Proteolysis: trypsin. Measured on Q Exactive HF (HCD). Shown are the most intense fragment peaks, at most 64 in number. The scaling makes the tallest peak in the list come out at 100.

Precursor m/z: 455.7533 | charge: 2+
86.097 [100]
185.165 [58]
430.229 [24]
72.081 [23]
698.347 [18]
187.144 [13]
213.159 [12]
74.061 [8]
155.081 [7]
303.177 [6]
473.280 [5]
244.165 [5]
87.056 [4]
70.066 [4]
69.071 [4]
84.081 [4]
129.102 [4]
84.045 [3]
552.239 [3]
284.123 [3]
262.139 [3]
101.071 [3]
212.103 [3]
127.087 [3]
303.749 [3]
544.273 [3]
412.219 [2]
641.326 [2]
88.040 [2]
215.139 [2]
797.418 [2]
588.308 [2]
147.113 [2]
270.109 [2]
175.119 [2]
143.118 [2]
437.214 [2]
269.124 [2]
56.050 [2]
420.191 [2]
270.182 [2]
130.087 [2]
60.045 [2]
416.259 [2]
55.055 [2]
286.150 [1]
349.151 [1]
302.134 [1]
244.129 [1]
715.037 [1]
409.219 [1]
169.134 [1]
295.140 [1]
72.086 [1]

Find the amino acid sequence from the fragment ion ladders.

Precursor neutral mass is 909.492 Da (m/z 455.7533, charge state 2+).

y ions read from the C-terminal end; the starting point is water plus a proton (19.018):
y1 147.113: +128.095 = K
y2 262.139: +115.026 = D
y4 430.229: +168.090 = maybe A + P; order not shown
y5 544.273: +114.044 = N
y6 641.326: +97.053 = P
y7 698.347: +57.021 = G
y8 797.418: +99.071 = V
Subtracting the last y ion from MH+: 113.08 = L/I

Reading from the N-terminal end, the b series starts at a proton (1.007):
b2 213.159: +212.152 = maybe L/I + V; order not shown
b3 270.182: +57.023 = G

Reading, N- to C-terminus: LVGPN<gap 168.090>DK (unresolved stretches are given as masses). L is written for L/I.

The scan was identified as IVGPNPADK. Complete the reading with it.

PA weighs 168.090, for the gap of 168.090.
Whole peptide: calculated 909.492 Da, measured 909.492.

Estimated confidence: 99%
Annotation:
70.066,imm(P)
72.081,imm(V)
84.081,imm(K-NH3)
86.097,imm(L/I)
87.056,imm(N)
88.040,imm(D)
127.087,internal-GP-CO
129.102,y1-H2O
130.087,y1-NH3
147.113,y1
155.081,internal-GP
185.165,a2
212.103,internal-PN
213.159,b2
244.129,y2-H2O
262.139,y2
269.124,internal-GPN
270.182,b3
284.123,internal-PAD
412.219,y4-H2O
430.229,y4
544.273,y5
641.326,y6
698.347,y7
797.418,y8